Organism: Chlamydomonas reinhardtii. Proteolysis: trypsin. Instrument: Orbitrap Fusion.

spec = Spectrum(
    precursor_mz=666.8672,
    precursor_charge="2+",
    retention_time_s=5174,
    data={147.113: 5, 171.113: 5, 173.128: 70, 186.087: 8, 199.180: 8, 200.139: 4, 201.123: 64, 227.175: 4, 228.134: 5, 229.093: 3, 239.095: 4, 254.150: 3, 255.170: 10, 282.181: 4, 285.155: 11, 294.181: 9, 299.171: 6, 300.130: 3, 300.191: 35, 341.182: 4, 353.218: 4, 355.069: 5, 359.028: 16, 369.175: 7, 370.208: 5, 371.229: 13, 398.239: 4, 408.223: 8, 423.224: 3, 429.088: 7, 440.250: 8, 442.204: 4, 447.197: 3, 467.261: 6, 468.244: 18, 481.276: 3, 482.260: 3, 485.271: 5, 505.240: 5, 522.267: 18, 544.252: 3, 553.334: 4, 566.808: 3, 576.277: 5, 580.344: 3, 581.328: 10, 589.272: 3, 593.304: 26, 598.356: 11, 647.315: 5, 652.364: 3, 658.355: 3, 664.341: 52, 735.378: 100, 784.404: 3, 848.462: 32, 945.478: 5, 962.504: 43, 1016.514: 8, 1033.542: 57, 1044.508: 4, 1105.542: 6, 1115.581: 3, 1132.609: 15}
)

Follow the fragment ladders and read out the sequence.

Precursor m/z = 666.8672, charge = 2+, neutral mass = 1331.720 Da.

y ions: C-terminus first, starting mass water plus a proton (19.018):
y1 147.113: +128.095 = K
y2 294.181: +147.068 = F
y3 408.223: +114.042 = N
y4 522.267: +114.044 = N
y5 593.304: +71.037 = A
y6 664.341: +71.037 = A
y7 735.378: +71.037 = A
y8 848.462: +113.084 = L/I
y9 962.504: +114.042 = N
y10 1033.542: +71.038 = A
y11 1132.609: +99.067 = V
How far from the last y ion to MH+? 200.12 = maybe L/I + S, or T + V; order not shown

b-ion ladder, read starting at the N-terminus, from a single proton (1.007):
b2 201.123: +200.116 = maybe L/I + S, or T + V; order not shown
b3 300.191: +99.068 = V
b4 371.229: +71.038 = A
b5 485.271: +114.042 = N
b6 598.356: +113.085 = L/I

Putting the steps together: {200.116}VANLAAANNFK. This is not a full sequence. Mass does not tell L from I, so L stands for either.

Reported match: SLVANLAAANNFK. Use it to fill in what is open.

Gap 200.116 -> SL (200.116)
Calculated mass 1331.720 Da; observed 1331.720 Da.

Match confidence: confident
Fragment ions: 147.113 is y1, 294.181 is y2, 408.223 is y3, 522.267 is y4, 593.304 is y5, 664.341 is y6, 735.378 is y7, 848.462 is y8, 962.504 is y9, 1033.542 is y10, 1132.609 is y11, 566.808 is y11^2+, 201.123 is b2, 300.191 is b3, 371.229 is b4, 485.271 is b5, 598.356 is b6, 505.240 is y4-17, 576.277 is y5-17, 647.315 is y6-17, 945.478 is y9-17, 1016.514 is y10-17, 1115.581 is y11-17, 282.181 is b3-18, 353.218 is b4-18, 467.261 is b5-18, 468.244 is b5-17, 580.344 is b6-18, 581.328 is b6-17, 652.364 is b7-17, 173.128 is a2, 658.355 is p-17^2+, 171.113 is internal VA, 186.087 is internal AN, 200.139 is internal NL-28, 228.134 is internal NL, 229.093 is internal NN, 285.155 is internal VAN, 299.171 is internal ANL, 300.130 is internal ANN, 370.208 is internal ANLA, 398.239 is internal LVAN, 447.197 is internal ANNF